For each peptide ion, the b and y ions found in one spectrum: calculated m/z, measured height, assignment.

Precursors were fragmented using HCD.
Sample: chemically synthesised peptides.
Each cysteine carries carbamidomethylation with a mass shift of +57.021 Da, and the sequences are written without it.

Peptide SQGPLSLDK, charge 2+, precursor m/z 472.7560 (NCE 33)
147.113,21% [y1]
216.098,47% [b2]
262.140,10% [y2]
273.119,8% [b3]
336.700,5% [y6++]
375.224,10% [y3]
429.240,3% [y8++]
462.256,27% [y4]
575.340,6% [y5]
672.393,18% [y6]
729.414,100% [y7]

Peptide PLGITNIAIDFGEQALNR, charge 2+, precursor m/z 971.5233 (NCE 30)
175.119,11% [y1]
211.144,15% [b2]
268.166,62% [b3]
289.162,6% [y2]
381.250,21% [b4]
473.283,6% [y4]
482.297,14% [b5]
596.340,21% [b6]
601.342,11% [y5]
709.424,26% [b7]
780.461,11% [b8]
787.406,19% [y7]
893.545,7% [b9]
934.474,41% [y8]
1049.501,51% [y9]
1162.585,41% [y10]
1233.622,100% [y11]
1346.706,17% [y12]
1460.749,19% [y13]
1561.797,44% [y14]

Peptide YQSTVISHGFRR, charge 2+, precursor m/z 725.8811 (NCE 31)
175.119,100% [y1]
292.129,71% [b2]
331.220,6% [y2]
379.161,14% [b3]
436.746,22% [y7++]
480.209,10% [b4]
486.280,10% [y8++]
535.310,12% [y4]
536.804,19% [y9++]
579.277,12% [b5]
580.320,35% [y10++]
644.349,31% [y11++]
672.369,23% [y5]
759.401,34% [y6]
872.485,24% [y7]
916.452,7% [b8]
971.553,5% [y8]
973.474,12% [b9]
1072.601,9% [y9]
1159.633,32% [y10]
1276.643,51% [b11]

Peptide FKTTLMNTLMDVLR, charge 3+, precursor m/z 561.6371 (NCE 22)
175.119,3% [y1]
251.653,1% [y4++]
276.171,6% [b2]
288.203,4% [y2]
317.173,8% [y5++]
361.699,2% [b6++]
373.715,6% [y6++]
387.271,7% [y3]
418.720,4% [b7++]
424.239,3% [y7++]
469.244,16% [b8++]
478.266,1% [b4]
481.260,4% [y8++]
502.298,36% [y4]
525.786,7% [b9++]
546.781,2% [y9++]
591.350,7% [b5]
603.323,1% [y10++]
633.339,100% [y5]
648.820,1% [b11++]
704.370,2% [y12++]
722.391,9% [b6]
746.423,23% [y6]
768.418,1% [y13++]
836.433,7% [b7]
847.471,9% [y7]
937.481,14% [b8]
961.514,5% [y8]
1050.565,6% [b9]

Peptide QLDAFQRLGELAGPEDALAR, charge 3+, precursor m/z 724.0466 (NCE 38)
175.119,81% [y1]
242.150,27% [b2]
246.156,11% [y2]
357.177,13% [b3]
386.203,13% [y7++]
430.277,99% [y4]
545.304,53% [y5]
674.347,41% [y6]
771.400,41% [y7]
828.421,100% [y8]
871.963,36% [y16++]
899.458,76% [y9]
907.481,70% [y17++]
964.995,78% [y18++]
1012.542,42% [y10]
1021.537,15% [y19++]
1141.585,50% [y11]
1198.606,13% [y12]
1311.690,10% [y13]

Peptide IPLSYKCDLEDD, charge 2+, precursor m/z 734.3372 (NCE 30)
134.045,18% [y1]
211.144,62% [b2]
249.072,36% [y2]
324.228,11% [b3]
378.114,6% [y3]
411.260,6% [b4]
489.242,10% [b8++]
545.784,5% [b9++]
610.305,12% [b10++]
667.818,19% [b11++]
677.795,100% [y11++]
894.351,15% [y7]
977.476,19% [b8]
1057.414,13% [y8]
1090.560,12% [b9]
1144.446,51% [y9]
1219.603,12% [b10]
1257.530,27% [y10]
1354.583,17% [y11]